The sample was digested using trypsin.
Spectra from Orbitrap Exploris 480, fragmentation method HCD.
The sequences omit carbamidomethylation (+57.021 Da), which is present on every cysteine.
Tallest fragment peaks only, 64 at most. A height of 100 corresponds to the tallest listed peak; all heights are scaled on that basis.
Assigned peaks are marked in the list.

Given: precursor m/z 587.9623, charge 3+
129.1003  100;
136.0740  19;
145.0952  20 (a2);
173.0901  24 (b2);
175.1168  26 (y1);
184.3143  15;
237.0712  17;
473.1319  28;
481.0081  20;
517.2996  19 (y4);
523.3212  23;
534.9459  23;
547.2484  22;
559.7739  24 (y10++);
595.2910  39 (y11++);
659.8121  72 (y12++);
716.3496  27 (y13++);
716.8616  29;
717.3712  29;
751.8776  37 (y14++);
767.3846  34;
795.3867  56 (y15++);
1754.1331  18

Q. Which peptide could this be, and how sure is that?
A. ATSALEAGGSREDTIQR
Certainty: near certain, 99%

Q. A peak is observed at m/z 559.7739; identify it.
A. The signal at m/z 559.7739 is annotated y10++: the last 10 residues (GGSREDTIQR), charge 2+.